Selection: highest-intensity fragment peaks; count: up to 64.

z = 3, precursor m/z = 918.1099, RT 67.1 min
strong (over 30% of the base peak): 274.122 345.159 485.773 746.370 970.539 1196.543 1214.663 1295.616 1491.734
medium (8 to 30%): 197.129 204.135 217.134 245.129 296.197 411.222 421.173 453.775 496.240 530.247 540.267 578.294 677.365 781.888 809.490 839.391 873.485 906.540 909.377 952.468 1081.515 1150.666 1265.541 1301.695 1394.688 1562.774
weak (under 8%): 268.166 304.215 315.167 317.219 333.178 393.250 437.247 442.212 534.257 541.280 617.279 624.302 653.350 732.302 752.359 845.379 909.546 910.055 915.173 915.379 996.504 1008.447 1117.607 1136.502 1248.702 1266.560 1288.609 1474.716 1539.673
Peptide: SAFDLC(cam)SGAVQEWSPFPPVVGGLM(ox)GK
Certainty: 0.99
Other candidates: none in contention
Chemical formula: C124H186N30O37S2
Theoretical neutral mass: 2751.3037 Da
Matched intensity: 38%
From protein: Ferredoxin component (slr1205, P73355)
Protein positions: 114-139
Taxon: Synechocystis sp.
Observed mass: 2751.308 Da
Peak annotations: 204.135 [y2], 296.197 [int(PVV)], 315.167 [int(SGAV)], 393.250 [int(PPVV)], 421.173 [b4], 437.247 [y9++], 453.775 [y10-CH4SO++], 485.773 [y10++], 534.257 [b5], 578.294 [y6], 677.365 [y7], 809.490 [y9-CH4SO], 873.485 [y9], 906.540 [y10-CH4SO], 909.377 [b9], 970.539 [y10], 1008.447 [b10], 1117.607 [y11], 1136.502 [b11], 1150.666 [y12-CH4SO], 1214.663 [y12], 1265.541 [b12], 1288.609 [y24-H2O++], 1301.695 [y13]

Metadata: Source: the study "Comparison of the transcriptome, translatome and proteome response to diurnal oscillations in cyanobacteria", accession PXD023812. The origin of the sample is Synechocystis sp. PCC 6803 substr. GT-I. Recorded for this sample: strain: PCC 6803 substrain GT-I; material: cells; medium: BG-11; setting: turbidostat photobioreactor, artificial day-night light regime, 7% CO2. Protease used: trypsin. Mass spectrometer: Q Exactive HF. Fragmentation method: HCD.